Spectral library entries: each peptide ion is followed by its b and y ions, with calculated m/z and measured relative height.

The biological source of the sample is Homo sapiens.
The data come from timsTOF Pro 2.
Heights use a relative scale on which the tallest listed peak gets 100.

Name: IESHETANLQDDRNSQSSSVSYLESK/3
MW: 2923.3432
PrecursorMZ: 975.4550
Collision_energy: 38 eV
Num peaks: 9
467.225 73 b(4)
596.267 88 b(5)
639.335 63 y(5)
697.315 71 b(6)
726.367 57 y(6)
882.395 81 b(8)
1123.538 100 b(10)
1143.515 46 b(21)^2
1165.049 63 y(21)^2

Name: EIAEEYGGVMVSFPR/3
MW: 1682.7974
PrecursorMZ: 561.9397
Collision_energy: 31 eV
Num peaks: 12
443.214 31 b(4)
506.272 51 y(4)
605.341 100 y(5)
721.343 25 y(13)^2
735.320 25 b(6)
736.381 60 y(6)
849.362 22 b(8)
892.471 12 y(8)
948.431 22 b(9)
949.492 17 y(9)
1079.471 15 b(10)
1112.556 25 y(10)

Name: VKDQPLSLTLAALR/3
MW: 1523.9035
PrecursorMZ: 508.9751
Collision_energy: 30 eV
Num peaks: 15
284.658 53 b(5)^2
343.198 48 b(3)
359.240 41 y(3)
430.277 49 y(4)
471.256 21 b(4)
543.361 89 y(5)
568.309 31 b(5)
644.409 100 y(6)
757.493 30 y(7)
768.425 25 b(7)
844.525 15 y(8)
881.509 24 b(8)
957.609 32 y(9)
982.557 35 b(9)
1054.662 11 y(10)

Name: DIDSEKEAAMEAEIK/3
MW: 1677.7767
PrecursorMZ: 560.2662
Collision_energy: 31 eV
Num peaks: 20
229.118 54 b(2)
260.197 37 y(2)
360.683 63 y(6)^2
389.239 41 y(3)
444.701 11 b(8)^2
460.277 54 y(4)
480.219 60 b(9)^2
560.220 52 b(5)
560.289 74 y(10)^2
589.319 17 y(5)
668.327 55 y(12)^2
720.360 47 y(6)
725.840 100 y(13)^2
791.397 44 y(7)
817.357 28 b(7)
862.434 35 y(8)
888.395 53 b(8)
959.432 46 b(9)
991.477 47 y(9)
1090.472 35 b(10)

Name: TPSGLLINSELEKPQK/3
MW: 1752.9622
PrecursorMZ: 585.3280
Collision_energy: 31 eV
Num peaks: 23
199.108 34 b(2)
372.224 29 y(3)
456.245 40 b(5)
479.764 49 y(8)^2
500.319 57 y(4)
536.785 54 y(9)^2
569.329 100 b(6)
593.327 69 y(10)^2
629.362 34 y(5)
649.869 88 y(11)^2
682.413 59 b(7)
734.922 34 y(13)^2
740.406 31 b(14)^2
742.446 67 y(6)
778.438 88 y(14)^2
796.456 60 b(8)
826.965 44 y(15)^2
871.488 25 y(7)
883.488 51 b(9)
958.520 46 y(8)
1012.531 44 b(10)
1072.563 15 y(9)
1125.615 18 b(11)

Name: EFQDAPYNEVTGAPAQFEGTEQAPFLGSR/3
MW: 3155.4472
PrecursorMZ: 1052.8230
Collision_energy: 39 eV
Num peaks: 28
262.151 80 y(2)
319.172 68 y(3)
432.257 72 y(4)
520.204 50 b(4)
581.796 81 y(11)^2
591.241 88 b(5)
676.378 49 y(6)
688.294 77 b(6)
719.852 63 y(13)^2
747.415 63 y(7)
783.881 87 y(14)^2
851.357 45 b(7)
867.926 81 y(16)^2
875.473 58 y(8)
931.955 60 y(18)^2
965.400 61 b(8)
982.479 73 y(19)^2
1004.516 68 y(9)
1032.013 62 y(20)^2
1094.443 30 b(9)
1105.564 64 y(10)
1162.585 74 y(11)
1283.614 100 y(24)^2
1291.628 37 y(12)
1351.580 31 b(12)
1422.617 64 b(13)
1440.675 54 y(27)^2
1590.707 32 b(15)

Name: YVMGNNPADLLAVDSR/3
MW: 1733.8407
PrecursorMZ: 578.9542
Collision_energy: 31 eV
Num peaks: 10
377.178 100 y(3)
476.246 36 y(4)
547.283 90 y(5)
660.367 66 y(6)
679.287 86 b(6)
773.452 61 y(7)
888.479 95 y(8)
959.516 60 y(9)
962.404 89 b(9)
1056.568 64 y(10)

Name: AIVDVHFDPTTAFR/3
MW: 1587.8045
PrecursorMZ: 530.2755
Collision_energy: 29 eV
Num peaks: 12
322.187 39 y(2)
494.272 41 y(4)
498.292 42 b(5)
546.267 43 y(9)^2
595.320 8 y(5)
595.801 35 y(10)^2
653.315 100 y(11)^2
692.373 28 y(6)
702.849 86 y(12)^2
807.400 32 y(7)
954.468 22 y(8)
1091.527 22 y(9)

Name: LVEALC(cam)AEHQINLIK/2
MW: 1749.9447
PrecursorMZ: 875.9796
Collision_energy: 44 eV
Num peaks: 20
260.197 53 y(2)
342.202 95 b(3)
373.281 74 y(3)
413.239 60 b(4)
487.324 6 y(4)
526.324 70 b(5)
600.408 53 y(5)
686.354 41 b(6)
728.466 100 y(6)
757.391 27 b(7)
865.525 67 y(7)
886.434 79 b(8)
994.568 74 y(8)
1023.493 36 b(9)
1065.605 27 y(9)
1151.551 57 b(10)
1225.636 28 y(10)
1264.635 26 b(11)
1338.720 31 y(11)
1409.757 19 y(12)

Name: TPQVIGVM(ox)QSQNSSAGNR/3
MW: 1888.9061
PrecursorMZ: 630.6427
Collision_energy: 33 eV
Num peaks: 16
327.166 28 b(3)
346.183 49 y(3)
417.220 48 y(4)
426.235 43 b(4)
504.252 77 y(5)
524.742 54 y(10)^2
539.319 45 b(5)
591.284 80 y(6)
596.340 79 b(6)
695.409 76 b(7)
705.327 100 y(7)
833.386 30 y(8)
842.444 29 b(8)
920.418 36 y(9)
970.503 28 b(9)
1057.535 48 b(10)